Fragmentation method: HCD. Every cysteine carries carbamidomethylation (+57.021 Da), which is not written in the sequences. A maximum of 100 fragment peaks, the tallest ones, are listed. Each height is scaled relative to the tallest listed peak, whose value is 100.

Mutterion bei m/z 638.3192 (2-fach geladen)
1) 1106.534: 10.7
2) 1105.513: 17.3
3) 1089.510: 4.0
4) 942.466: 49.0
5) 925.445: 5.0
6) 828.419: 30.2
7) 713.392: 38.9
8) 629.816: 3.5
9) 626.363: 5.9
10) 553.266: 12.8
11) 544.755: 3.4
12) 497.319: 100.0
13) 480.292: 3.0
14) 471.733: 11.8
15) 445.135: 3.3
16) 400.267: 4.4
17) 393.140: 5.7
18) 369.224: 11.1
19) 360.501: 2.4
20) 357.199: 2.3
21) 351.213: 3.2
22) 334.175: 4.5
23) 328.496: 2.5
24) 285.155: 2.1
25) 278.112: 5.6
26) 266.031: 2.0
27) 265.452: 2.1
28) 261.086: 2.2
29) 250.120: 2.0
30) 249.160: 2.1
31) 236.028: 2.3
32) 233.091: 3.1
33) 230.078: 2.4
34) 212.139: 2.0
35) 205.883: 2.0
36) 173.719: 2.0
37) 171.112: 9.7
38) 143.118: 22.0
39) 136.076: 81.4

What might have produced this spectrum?
GLYNDSEPPRK
Est. probability: 99%

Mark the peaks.
- y3, 400.267
- y4, 497.319
- y5, 626.363
- y6, 713.392
- y6++, 357.199
- y7, 828.419
- y8, 942.466
- y8++, 471.733
- y9, 1105.513
- y9++, 553.266
- b2, 171.112
- b3, 334.175
- y4-NH3, 480.292
- y8-NH3, 925.445
- y9-NH3++, 544.755
- a2, 143.118
- internal ND, 230.078
- internal YN-CO, 250.120
- internal YN, 278.112
- internal PPR, 351.213
- internal YND, 393.140
- Imm-Y, 136.076

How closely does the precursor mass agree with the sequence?
The deviation from the calculated m/z of 638.3200 is -1.3 ppm.

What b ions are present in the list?
b2 and b3.